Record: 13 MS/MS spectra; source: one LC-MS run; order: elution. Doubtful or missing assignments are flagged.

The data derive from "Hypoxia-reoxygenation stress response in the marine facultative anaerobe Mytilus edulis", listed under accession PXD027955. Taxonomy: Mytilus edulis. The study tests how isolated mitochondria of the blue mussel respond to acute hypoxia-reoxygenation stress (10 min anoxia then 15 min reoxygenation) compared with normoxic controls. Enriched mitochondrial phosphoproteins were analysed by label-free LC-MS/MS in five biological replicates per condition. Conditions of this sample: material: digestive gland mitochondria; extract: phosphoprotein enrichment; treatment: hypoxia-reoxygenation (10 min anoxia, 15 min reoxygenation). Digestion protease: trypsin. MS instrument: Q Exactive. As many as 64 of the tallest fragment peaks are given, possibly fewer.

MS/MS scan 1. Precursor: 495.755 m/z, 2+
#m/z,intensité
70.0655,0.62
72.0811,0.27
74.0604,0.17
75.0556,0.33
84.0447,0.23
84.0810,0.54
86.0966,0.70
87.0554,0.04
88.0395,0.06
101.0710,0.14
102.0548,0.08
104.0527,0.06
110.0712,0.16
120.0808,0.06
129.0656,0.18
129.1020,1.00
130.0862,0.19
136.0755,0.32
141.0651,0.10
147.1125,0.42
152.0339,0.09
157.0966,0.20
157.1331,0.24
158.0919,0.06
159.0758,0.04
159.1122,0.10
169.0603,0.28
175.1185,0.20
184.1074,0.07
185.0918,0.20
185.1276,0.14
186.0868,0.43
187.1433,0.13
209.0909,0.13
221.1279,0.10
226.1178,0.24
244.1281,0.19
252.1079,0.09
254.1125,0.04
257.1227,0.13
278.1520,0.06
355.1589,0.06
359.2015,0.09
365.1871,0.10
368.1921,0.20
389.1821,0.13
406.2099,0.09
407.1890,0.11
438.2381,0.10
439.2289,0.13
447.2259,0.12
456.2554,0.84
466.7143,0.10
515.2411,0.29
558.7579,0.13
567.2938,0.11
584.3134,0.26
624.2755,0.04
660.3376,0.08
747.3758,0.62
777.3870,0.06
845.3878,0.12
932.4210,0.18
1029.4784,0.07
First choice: DKYQPPSR (99%)
Assigned peaks: 70.07 [imm(P)] | 84.04 [imm(Q-NH3)] | 84.08 [imm(K-NH3)] | 88.04 [a1] | 101.07 [imm(Q)] | 136.08 [imm(Y)] | 158.09 [y1-NH3] | 175.12 [y1] | 226.12 [b2-H2O] | 244.13 [b2] | 359.20 [y3] | 389.18 [b3-H2O] | 407.19 [b3] | 438.24 [y7++] | 439.23 [y4-NH3] | 456.26 [y4] | 584.31 [y5] | 747.38 [y6]

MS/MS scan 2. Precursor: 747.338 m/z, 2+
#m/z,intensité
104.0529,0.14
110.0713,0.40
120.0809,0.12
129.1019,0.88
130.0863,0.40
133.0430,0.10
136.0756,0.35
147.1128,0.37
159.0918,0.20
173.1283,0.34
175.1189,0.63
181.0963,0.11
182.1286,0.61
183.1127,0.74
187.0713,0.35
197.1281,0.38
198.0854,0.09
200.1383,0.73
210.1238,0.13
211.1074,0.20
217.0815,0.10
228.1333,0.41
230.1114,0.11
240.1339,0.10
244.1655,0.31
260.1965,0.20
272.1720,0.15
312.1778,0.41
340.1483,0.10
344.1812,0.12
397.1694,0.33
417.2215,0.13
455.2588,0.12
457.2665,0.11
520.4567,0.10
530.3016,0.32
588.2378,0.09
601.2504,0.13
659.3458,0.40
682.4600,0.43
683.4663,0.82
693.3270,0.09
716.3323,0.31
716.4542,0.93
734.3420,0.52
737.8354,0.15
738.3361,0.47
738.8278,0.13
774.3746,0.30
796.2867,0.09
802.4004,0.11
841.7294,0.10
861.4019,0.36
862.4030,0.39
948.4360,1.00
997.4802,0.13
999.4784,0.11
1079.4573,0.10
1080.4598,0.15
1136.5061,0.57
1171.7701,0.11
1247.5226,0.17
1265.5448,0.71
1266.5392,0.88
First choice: unknown

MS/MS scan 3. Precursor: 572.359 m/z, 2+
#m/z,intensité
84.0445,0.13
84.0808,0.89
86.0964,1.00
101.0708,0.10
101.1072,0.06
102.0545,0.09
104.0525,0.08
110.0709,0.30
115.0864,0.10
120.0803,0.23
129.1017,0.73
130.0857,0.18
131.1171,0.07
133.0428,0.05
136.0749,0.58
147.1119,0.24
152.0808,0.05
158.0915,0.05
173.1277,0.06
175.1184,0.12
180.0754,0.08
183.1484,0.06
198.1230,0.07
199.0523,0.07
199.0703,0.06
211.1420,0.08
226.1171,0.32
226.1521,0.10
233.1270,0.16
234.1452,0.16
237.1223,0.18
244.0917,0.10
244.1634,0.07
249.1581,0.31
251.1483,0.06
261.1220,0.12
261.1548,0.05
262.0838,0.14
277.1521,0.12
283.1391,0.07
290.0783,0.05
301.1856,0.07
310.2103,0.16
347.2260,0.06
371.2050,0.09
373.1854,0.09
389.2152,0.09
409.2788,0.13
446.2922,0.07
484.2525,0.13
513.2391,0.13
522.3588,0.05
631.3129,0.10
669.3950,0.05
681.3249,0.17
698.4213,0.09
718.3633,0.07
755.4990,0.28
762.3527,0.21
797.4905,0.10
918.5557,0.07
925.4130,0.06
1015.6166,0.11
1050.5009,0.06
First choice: KNALIEKLSK (75%); or anything else (25%)
Assigned peaks: 84.04 [imm(E-H2O)] | 84.08 [imm(K-NH3)] | 86.10 [imm(L/I)] | 101.11 [a1] | 102.05 [imm(E)] | 129.10 [y1-H2O] | 130.09 [y1-NH3] | 147.11 [y1] | 226.12 [b2-NH3] | 234.15 [y2] | 347.23 [y3] | 669.40 [b6] | 797.49 [b7] | 1015.62 [y9]

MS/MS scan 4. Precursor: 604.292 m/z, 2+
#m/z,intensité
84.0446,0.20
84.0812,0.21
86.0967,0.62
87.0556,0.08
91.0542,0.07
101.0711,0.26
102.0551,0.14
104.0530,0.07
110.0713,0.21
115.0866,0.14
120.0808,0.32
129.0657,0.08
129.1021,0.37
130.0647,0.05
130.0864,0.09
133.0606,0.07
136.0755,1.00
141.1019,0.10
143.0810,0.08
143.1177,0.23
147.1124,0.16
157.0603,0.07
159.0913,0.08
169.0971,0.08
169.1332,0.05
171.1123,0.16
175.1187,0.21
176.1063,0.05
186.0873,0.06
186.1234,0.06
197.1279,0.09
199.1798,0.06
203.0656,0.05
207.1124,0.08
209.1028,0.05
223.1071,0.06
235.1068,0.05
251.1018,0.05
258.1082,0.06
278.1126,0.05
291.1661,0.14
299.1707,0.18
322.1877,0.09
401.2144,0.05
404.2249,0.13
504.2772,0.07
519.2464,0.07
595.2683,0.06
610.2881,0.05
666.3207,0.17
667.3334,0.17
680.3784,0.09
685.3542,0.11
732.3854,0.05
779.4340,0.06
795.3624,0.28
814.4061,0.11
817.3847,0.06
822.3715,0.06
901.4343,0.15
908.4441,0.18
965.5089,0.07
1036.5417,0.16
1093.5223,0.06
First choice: none found

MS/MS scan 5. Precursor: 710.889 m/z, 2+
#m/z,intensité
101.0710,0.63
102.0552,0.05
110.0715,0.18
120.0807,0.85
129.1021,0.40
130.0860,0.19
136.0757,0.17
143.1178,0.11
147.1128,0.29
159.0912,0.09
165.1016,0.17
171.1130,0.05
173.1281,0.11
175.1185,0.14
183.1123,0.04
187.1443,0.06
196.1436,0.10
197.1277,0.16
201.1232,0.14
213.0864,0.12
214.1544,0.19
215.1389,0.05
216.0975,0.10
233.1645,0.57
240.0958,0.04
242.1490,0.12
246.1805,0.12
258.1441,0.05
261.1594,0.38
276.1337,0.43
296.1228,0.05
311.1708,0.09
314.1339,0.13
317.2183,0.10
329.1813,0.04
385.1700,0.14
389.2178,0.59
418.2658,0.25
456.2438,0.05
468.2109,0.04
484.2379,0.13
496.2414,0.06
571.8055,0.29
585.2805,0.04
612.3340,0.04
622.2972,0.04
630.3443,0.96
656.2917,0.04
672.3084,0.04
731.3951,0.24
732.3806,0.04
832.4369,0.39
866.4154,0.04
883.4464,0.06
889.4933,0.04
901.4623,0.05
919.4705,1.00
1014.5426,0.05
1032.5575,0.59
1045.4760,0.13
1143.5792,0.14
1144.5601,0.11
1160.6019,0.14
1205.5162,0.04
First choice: unidentified

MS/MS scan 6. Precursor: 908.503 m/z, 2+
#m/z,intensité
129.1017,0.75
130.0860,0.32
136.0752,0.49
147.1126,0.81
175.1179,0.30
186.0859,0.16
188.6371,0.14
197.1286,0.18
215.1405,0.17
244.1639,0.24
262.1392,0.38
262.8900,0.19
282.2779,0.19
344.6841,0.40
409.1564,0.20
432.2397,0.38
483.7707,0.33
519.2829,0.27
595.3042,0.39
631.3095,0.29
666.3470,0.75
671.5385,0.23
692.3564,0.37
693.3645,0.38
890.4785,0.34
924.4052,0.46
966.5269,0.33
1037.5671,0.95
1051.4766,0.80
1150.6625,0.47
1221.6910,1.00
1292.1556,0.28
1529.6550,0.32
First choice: none found

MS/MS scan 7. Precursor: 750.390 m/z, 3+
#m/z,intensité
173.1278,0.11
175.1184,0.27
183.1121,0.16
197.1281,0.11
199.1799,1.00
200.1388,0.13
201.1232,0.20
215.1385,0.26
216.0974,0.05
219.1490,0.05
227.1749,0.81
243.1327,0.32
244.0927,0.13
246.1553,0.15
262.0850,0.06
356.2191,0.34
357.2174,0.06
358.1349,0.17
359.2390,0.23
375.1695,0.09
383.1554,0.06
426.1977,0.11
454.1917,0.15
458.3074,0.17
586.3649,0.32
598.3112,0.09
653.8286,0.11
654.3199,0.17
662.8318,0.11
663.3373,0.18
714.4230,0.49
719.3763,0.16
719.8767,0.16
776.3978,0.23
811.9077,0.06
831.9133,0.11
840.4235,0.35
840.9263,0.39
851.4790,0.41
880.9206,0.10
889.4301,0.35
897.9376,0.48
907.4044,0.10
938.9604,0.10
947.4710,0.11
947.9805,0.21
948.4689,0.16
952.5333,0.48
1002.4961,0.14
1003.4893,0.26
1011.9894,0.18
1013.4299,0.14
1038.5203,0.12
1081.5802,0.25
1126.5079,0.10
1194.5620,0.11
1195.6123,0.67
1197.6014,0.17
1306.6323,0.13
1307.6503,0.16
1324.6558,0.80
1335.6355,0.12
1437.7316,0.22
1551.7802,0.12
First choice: unidentified

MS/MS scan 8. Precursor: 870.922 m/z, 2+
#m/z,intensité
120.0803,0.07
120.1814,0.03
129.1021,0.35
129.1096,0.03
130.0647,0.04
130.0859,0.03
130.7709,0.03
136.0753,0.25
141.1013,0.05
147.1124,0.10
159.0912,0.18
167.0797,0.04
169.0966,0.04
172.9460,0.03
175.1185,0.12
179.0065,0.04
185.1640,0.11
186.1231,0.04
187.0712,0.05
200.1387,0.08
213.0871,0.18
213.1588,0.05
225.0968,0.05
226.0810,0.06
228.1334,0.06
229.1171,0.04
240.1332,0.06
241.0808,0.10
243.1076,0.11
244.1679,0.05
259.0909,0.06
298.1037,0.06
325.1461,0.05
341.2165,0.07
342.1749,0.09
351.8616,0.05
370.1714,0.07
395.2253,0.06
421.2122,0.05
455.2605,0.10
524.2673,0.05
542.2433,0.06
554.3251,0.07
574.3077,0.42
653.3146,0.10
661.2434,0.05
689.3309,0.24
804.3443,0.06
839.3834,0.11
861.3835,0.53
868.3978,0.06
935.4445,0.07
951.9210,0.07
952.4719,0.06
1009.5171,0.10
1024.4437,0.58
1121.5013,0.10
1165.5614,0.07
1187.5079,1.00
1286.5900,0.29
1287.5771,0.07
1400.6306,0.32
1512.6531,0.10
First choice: unidentified

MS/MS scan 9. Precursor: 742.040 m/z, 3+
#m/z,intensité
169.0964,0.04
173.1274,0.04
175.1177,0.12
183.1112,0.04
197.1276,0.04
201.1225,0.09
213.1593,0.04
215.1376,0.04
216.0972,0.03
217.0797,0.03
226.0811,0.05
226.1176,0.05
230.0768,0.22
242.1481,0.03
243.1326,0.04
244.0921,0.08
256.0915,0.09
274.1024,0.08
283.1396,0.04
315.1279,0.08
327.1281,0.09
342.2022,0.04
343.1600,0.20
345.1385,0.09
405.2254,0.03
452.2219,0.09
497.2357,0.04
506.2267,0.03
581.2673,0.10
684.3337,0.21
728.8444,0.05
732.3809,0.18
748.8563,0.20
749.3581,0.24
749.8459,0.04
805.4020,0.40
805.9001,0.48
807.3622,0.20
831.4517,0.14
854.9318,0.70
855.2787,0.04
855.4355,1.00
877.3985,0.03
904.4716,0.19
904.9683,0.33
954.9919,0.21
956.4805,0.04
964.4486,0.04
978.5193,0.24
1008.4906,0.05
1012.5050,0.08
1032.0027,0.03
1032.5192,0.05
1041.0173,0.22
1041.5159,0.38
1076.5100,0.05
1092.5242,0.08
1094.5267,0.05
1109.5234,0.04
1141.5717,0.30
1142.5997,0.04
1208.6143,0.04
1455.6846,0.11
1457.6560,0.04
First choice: unassigned

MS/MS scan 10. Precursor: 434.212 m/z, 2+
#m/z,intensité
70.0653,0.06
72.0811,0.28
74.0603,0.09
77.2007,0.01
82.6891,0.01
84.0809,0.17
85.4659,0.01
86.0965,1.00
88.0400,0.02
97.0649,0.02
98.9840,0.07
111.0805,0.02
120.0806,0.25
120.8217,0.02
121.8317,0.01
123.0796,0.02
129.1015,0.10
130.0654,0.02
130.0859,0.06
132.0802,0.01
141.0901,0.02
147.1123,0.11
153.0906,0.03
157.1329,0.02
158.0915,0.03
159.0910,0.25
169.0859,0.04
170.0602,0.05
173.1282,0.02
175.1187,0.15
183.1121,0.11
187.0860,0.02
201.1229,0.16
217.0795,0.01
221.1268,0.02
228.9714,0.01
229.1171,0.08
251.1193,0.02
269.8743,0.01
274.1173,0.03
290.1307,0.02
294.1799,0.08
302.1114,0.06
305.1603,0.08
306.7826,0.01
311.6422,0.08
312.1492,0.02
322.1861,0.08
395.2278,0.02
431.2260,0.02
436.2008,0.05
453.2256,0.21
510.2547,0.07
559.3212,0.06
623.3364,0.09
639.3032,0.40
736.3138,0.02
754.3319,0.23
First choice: DIEDTFK (80%); or anything else (20%)
Assigned peaks: 74.06 [imm(T)] | 84.08 [imm(K-NH3)] | 86.10 [imm(L/I)] | 88.04 [a1] | 120.08 [imm(F)] | 129.10 [y1-H2O] | 130.09 [y1-NH3] | 147.11 [y1] | 201.12 [a2] | 217.08 [DT internal] | 229.12 [b2] | 294.18 [y2] | 311.64 [y5-NH3++] | 395.23 [y3] | 510.25 [y4]

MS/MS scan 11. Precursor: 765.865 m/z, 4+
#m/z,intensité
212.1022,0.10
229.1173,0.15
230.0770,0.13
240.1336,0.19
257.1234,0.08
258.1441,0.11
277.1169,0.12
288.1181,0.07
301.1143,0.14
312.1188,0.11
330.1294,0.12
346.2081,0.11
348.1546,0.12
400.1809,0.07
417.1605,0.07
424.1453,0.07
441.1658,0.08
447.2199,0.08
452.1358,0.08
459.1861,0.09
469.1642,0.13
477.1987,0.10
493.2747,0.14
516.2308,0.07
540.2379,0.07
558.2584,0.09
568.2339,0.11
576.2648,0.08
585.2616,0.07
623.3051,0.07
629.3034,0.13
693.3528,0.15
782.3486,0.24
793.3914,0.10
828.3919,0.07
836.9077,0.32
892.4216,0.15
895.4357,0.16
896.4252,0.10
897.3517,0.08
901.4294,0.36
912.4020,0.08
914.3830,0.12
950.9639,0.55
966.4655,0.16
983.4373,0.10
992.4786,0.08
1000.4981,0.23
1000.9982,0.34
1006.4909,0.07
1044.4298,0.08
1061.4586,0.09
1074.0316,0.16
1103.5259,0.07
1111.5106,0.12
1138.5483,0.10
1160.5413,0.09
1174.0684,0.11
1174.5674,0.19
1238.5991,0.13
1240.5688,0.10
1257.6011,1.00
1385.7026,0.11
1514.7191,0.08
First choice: no peptide assigned

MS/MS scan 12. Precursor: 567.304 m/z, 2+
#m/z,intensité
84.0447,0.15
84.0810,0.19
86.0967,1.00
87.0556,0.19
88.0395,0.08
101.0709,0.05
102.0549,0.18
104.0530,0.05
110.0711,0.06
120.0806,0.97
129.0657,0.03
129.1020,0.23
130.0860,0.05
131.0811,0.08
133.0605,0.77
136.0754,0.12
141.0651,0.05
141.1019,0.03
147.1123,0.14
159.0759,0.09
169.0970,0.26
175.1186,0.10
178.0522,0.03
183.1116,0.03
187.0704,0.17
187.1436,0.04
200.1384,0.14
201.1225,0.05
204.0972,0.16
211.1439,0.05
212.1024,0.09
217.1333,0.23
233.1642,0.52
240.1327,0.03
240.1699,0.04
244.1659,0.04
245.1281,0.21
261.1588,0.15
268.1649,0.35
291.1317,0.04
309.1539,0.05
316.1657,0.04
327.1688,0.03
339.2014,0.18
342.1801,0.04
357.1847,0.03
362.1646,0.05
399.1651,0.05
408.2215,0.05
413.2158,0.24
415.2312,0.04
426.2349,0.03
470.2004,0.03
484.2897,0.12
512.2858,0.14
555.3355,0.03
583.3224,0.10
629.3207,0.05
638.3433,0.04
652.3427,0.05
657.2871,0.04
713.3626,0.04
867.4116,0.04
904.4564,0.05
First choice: unassigned

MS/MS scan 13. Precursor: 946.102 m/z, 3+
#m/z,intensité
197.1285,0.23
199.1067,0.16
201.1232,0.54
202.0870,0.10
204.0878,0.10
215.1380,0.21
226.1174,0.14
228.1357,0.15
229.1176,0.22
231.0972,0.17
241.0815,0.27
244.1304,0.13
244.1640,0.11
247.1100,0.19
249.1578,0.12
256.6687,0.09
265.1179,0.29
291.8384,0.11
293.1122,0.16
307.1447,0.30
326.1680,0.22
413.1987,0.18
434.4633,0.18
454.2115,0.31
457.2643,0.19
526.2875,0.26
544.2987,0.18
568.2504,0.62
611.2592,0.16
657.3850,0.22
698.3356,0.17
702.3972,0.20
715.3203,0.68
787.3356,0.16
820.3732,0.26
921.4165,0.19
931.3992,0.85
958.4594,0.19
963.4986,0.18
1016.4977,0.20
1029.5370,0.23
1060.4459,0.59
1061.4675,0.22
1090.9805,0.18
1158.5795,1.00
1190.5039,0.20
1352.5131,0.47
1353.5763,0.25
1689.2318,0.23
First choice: not identified